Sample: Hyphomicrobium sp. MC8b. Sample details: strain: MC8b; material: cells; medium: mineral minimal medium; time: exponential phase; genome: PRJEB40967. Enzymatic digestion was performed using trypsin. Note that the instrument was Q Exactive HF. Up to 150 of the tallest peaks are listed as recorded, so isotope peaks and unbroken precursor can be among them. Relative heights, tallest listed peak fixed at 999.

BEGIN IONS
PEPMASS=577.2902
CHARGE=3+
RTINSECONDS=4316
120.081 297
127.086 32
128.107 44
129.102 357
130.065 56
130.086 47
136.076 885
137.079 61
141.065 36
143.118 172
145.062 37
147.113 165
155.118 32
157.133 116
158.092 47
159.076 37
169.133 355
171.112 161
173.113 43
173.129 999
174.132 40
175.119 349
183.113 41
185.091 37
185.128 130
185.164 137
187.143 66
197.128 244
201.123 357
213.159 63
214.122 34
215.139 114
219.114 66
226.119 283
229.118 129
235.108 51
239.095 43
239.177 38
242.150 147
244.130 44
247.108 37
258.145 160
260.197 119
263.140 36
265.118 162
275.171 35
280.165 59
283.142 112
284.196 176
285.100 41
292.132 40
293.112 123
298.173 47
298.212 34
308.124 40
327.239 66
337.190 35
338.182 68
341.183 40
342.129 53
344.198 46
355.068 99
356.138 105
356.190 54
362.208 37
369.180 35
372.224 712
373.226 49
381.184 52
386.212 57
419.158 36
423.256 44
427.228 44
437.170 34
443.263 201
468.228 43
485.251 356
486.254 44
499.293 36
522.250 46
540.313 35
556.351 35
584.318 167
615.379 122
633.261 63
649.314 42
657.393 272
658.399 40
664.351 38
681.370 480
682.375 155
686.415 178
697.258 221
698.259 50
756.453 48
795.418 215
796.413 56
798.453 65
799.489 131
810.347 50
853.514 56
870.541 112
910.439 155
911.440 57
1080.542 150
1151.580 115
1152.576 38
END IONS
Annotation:
175.119 → y1
338.182 → y2
485.251 → y3
584.318 → y4
681.370 → y5
795.418 → y6
910.439 → y7
1080.542 → y9
1151.580 → y10
201.123 → b2
158.092 → y1-NH3
468.228 → y3-NH3
664.351 → y5-NH3
649.314 → y11-NH3++
183.113 → b2-H2O
173.129 → a2
242.150 → AGI internal
308.124 → SGY internal
344.198 → PVF internal
120.081 → F immonium
136.076 → Y immonium
137.079 → Y immonium M+1
174.132 → a2 M+1
486.254 → y3 M+1
682.375 → y5 M+1
911.440 → y7 M+1
1152.576 → y10 M+1
Shortlist:
1) SLASGYAGIDNPVFYR [0.99]
Calculated mass: 1728.8471 Da
Precursor mass error: +0.9 ppm
Share of listed intensity explained: 41%
Cleavages seen: 10 of 15
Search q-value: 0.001
Order taken from the database: S1-L2, A3-Y6, G8-I9